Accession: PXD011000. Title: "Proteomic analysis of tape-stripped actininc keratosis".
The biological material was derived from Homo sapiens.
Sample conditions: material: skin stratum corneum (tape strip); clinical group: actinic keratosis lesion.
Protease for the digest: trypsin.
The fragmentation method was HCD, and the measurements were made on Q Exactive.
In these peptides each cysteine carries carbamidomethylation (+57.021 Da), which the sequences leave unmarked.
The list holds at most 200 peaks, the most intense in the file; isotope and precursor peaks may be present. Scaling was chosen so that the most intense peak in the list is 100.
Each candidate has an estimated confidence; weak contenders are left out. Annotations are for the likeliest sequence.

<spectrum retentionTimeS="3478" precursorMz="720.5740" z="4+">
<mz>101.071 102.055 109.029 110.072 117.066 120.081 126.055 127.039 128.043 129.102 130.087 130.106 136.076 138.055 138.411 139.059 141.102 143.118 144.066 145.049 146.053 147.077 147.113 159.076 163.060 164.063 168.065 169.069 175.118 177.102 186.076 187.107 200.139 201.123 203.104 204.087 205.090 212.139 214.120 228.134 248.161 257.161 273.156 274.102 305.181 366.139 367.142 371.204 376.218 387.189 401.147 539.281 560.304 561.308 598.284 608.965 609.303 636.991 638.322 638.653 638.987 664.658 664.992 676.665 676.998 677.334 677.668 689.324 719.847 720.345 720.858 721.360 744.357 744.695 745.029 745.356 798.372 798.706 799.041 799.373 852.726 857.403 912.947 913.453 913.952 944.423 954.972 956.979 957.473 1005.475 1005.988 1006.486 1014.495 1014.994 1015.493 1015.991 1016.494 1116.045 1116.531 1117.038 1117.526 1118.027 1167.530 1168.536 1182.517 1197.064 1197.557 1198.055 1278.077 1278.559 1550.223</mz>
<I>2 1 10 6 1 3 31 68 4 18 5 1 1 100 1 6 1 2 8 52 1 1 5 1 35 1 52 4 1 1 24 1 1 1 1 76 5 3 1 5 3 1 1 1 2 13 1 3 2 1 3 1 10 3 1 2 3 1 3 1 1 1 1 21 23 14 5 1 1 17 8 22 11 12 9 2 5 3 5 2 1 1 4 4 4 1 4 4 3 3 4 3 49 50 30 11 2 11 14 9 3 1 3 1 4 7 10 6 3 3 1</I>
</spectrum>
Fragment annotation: imm H (110.072); y1-H2O+ (129.102); y1-NH3+ (130.087); y1-H2O+ iso1 (130.106); oxonium HexNAc fragment (138.055); oxonium HexNAc fragment iso1 (139.059); oxonium HexNAc fragment (144.066); y1+ (147.113); internal SA (159.076); oxonium HexNAc-2H2O (168.065); oxonium HexNAc-2H2O iso1 (169.069); oxonium HexNAc-H2O (186.076); a2+ (187.107); internal IN-CO (200.139); oxonium HexNAc (204.087); oxonium HexNAc iso1 (205.090); internal NV (214.120); internal IN (228.134); y2+ (248.161); y3+ (305.181); oxonium HexHexNAc (366.139); oxonium HexHexNAc iso1 (367.142); b3+ (371.204); y4+ (376.218); y6+ (560.304); y6+ iso1 (561.308); Y1+++ (676.665); Y1+++ iso1 (676.998); Y1+++ iso2 (677.334); Y1+++ iso3 (677.668); Y2+++ (744.357); Y2+++ iso1 (744.695); Y2+++ iso2 (745.029); Y3+++ (798.372); Y3+++ iso1 (798.706); Y3+++ iso2 (799.041); Y3+++ iso3 (799.373); Y0++ (912.947); Y0++ iso1 (913.453); Y0++ iso2 (913.952); y9+ (944.423); Y1++ (1014.495); Y1++ iso1 (1014.994); Y1++ iso2 (1015.493); Y1++ iso3 (1015.991); Y3++ (1197.064); Y3++ iso1 (1197.557); Y3++ iso2 (1198.055); Y4++ (1278.077)
Peptide call: DVRPIN[+1054.3700]VSSHCPSAGTK [90%]
Mods: an N-glycan of composition HexNAc2Hex4 on N6
Elemental formula: C115H191N27O56S
Intensity explained: 63%
Bond coverage: 7 of 16
Stretches of unproven order: D1-R3, P4-S8, S9-C11, P12-S13